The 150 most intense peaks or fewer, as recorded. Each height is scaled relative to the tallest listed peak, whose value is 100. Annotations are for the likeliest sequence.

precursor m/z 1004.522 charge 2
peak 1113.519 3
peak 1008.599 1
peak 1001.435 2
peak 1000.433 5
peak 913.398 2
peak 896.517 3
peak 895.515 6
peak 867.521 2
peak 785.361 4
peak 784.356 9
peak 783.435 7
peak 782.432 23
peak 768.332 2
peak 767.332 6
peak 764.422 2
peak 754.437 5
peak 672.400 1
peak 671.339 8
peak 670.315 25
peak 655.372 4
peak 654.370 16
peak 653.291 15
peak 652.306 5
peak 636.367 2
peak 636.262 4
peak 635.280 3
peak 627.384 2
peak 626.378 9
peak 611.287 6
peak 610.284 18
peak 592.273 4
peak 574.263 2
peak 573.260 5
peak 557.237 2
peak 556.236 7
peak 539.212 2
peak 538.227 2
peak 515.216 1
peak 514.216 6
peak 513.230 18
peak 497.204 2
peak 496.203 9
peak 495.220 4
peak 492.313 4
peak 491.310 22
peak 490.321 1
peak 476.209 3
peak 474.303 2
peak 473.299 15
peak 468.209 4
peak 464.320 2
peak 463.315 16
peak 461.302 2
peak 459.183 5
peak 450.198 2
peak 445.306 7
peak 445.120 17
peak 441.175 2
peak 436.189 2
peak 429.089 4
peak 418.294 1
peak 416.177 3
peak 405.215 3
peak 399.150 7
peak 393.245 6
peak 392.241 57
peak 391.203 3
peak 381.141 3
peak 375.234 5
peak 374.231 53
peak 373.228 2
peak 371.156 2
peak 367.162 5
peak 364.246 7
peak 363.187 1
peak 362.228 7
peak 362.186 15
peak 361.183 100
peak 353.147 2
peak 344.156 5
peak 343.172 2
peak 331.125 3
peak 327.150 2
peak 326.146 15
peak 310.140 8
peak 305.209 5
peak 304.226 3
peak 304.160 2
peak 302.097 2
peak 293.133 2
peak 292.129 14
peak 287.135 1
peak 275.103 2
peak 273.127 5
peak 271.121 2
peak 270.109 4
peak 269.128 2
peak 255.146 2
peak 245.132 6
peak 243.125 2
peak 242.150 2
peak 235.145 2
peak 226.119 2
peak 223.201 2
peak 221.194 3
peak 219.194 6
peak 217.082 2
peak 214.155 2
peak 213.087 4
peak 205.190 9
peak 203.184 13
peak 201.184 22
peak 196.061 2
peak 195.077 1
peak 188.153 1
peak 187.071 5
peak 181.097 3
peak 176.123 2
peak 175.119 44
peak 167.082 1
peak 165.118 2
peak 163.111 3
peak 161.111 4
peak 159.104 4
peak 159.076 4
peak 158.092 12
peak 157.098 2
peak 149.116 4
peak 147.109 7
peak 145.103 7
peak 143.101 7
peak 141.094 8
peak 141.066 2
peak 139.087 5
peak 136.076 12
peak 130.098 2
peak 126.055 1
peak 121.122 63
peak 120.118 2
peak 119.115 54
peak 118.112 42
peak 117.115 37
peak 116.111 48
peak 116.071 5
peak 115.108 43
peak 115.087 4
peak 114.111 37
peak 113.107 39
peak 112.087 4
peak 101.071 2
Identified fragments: 175.12 y1 +R; 304.16 y2 +E; 361.18 y3 +G; 476.21 y4 +D; 573.26 y5 +P; 670.32 y6 +P; 784.36 y7 +N; 913.40 y8 +E; 1000.43 y9 +S; 1113.52 y10 +L; 392.24 b1 +[iTRAQ8plex]-S; 491.31 b2 +V; 654.37 b3 +Y; 782.43 b4 +Q; 895.52 b5 +L; 1008.60 b6 +L; 158.09 y1-NH3; 287.14 y2-NH3; 343.17 y3-H2O; 344.16 y3-NH3; 459.18 y4-NH3; 556.24 y5-NH3; 652.31 y6-H2O; 653.29 y6-NH3; 767.33 y7-NH3; 473.30 b2-H2O; 636.37 b3-H2O; 764.42 b4-H2O; 364.25 a1; 463.32 a2; 626.38 a3; 754.44 a4; 867.52 a5; 159.08 int(GE-CO); 187.07 int(GE); 213.09 int(PD); 214.16 int(QL-CO); 217.08 int(SE); 242.15 int(QL); 270.11 int(PDG); 292.13 int(YQ); 302.10 int(DGE); 310.14 int(PPD); 331.13 int(SEN); 367.16 int(PPDG); 399.15 int(PDGE); 405.22 int(YQL); 496.20 int(PPDGE); 101.07 immonium Q; 112.09 immonium R-NH3; 136.08 immonium Y; 305.21 intact tag; 113.11 reporter ion; 114.11 reporter ion; 115.11 reporter ion; 116.11 reporter ion; 117.12 reporter ion; 118.11 reporter ion; 119.12 reporter ion; 120.12 reporter ion; 121.12 reporter ion; 176.12 y1+i; 293.13 int(YQ)+i; 362.19 y3+i; 363.19 y3+2i; 393.25 b1+i; 464.32 a2+i; 474.30 b2-H2O+i; 492.31 b2+i; 497.20 int(PPDGE)+i; 557.24 y5-NH3+i; 574.26 y5+i; 627.38 a3+i; 655.37 b3+i; 768.33 y7-NH3+i; 783.44 b4+i; 785.36 y7+i; 896.52 b5+i; 1001.44 y9+i
Call: [iTRAQ8plex]-SVYQLLSENPPDGER, probability 90%
Mods: an iTRAQ 8-plex tag on the N-terminus; Bonds covered: 14 of 14; Precursor neutral mass: 2007.029 Da

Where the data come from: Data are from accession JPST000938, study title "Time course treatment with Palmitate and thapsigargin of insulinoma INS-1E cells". Organism(s): Rattus rattus. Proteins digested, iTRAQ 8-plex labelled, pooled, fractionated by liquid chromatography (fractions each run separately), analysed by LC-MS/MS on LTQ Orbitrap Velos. Experimental condition: material: INS-1E insulinoma cells; strain: INS-1E. Proteins were subjected to digestion with trypsin. The peptide ions were fragmented by HCD; the mass spectrometer was LTQ Orbitrap Velos.